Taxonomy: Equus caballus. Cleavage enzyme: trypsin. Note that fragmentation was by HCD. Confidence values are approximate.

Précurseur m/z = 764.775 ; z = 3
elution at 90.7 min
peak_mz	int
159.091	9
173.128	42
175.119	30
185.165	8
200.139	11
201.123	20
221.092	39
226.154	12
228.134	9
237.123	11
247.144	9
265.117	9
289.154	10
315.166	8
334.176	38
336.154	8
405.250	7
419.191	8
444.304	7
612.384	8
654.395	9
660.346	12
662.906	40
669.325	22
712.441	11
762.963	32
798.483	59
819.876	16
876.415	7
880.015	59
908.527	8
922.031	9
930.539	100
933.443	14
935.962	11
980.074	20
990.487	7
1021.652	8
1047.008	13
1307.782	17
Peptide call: YGLVTYATVPKVLIRVSQER, probability 90%
Elemental formula: C105H174N28O29; Explained intensity: 73%; Cleavages seen: 9 of 19; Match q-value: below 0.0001; Source protein: Complement factor B (CFB, A0A3Q2IDD2); Protein positions: 309-328; Residues the ladder does not order: Y1-G2, P10-E19
Peak assignments: 173.13 [internal VT-CO] | 175.12 [y1] | 201.12 [internal VT] | 221.09 [b2] | 226.15 [internal PK] | 237.12 [internal TY-CO] | 265.12 [internal TY] | 315.17 [internal VSQ] | 334.18 [b3] | 336.15 [internal TYA] | 654.40 [y11-NH3 2+] | 662.91 [y11 2+] | 712.44 [y12 2+] | 762.96 [y13 2+] | 798.48 [y14 2+] | 880.02 [y15 2+] | 930.54 [y16 2+] | 980.07 [y17 2+] | 1307.78 [y11-NH3]